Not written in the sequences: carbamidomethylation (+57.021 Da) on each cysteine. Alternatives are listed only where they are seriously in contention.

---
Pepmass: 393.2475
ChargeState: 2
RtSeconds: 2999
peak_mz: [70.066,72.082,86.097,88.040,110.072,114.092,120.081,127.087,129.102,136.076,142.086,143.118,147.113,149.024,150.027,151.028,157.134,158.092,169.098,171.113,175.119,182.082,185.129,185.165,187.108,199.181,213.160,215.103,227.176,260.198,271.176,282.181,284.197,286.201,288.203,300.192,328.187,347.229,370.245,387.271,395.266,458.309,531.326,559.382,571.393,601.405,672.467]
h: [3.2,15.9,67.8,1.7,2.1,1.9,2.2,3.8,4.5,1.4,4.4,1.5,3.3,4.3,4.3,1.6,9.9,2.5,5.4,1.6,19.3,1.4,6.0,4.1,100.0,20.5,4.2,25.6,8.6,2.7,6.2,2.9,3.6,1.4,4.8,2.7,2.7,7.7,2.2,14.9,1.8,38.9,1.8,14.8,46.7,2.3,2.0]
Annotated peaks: 72.082 (imm(V)) | 86.097 (imm(L/I)) | 88.040 (a1) | 143.118 (int AV-CO) | 157.134 (int LA-CO) | 158.092 (y1-NH3) | 171.113 (int AV) | 175.119 (y1) | 185.129 (int LA) | 185.165 (int VL-CO) | 187.108 (a2) | 213.160 (int VL) | 215.103 (b2) | 271.176 (y2-NH3) | 284.197 (int VLA) | 286.201 (y5^2) | 288.203 (y2) | 300.192 (a3) | 328.187 (b3) | 370.245 (y3-NH3) | 387.271 (y3) | 458.309 (y4) | 571.393 (y5)
Hits:
1. DVLAVLR | firm
Chemical formula: C35H64N10O10
Precursor mass error: -0.3 ppm
Intensity explained: 78%
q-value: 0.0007
From protein: L-lysine-epsilon aminotransferase (lat, Q0RHH1)
Taxon: Frankia alni
Order taken from the database: D1-V2

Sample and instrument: This one is from Frankia alni ACN14a. Sample conditions: strain: ACN14a. The digesting enzyme was trypsin. Source instrument: Q Exactive.